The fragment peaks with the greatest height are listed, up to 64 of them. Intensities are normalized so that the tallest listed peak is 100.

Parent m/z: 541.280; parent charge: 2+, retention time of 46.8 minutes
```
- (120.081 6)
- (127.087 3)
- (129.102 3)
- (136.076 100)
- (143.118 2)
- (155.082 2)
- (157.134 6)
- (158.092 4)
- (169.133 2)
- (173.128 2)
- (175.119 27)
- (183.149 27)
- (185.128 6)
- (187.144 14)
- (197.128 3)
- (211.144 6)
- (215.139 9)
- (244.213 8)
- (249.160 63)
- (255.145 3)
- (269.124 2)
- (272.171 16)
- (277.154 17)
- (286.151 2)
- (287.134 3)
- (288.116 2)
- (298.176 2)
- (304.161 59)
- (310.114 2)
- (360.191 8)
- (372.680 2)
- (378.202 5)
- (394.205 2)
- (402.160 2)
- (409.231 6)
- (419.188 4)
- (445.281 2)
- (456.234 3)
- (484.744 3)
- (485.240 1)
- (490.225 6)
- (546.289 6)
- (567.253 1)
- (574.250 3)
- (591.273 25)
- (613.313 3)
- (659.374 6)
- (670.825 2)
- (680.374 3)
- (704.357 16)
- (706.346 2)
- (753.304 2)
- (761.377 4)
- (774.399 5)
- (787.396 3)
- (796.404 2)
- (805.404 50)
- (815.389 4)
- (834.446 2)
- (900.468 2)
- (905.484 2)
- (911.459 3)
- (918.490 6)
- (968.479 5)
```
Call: YLTLTADER, probability 0.99
Modifications: none
Theoretical neutral mass: 1080.5451 Da
Bonds covered: 8 of 8
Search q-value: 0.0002
Protein: protein-tyrosine-phosphatase (PTSG_01317, F2TZZ9)
Position in protein: 357-365
Organism: Salpingoeca rosetta
Observed mass: 1080.545 Da
Order not fixed by the main ion series: none
Fragment annotation: [(136.076, "imm Y"), (158.092, "y1-NH3"), (175.119, "y1"), (187.144, "int LT-CO"), (197.128, "int LT-H2O"), (215.139, "int LT"), (249.160, "a2"), (277.154, "b2"), (286.151, "y2-H2O"), (287.134, "y2-NH3"), (288.116, "int TAD"), (304.161, "y2"), (360.191, "b3-H2O"), (378.202, "b3"), (402.160, "y3-NH3"), (419.188, "y3"), (490.225, "y4"), (574.250, "y5-NH3"), (591.273, "y5"), (704.357, "y6"), (787.396, "y7-H2O"), (805.404, "y7"), (918.490, "y8")]

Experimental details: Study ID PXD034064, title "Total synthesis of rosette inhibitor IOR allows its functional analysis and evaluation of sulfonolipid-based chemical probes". Enzyme: trypsin.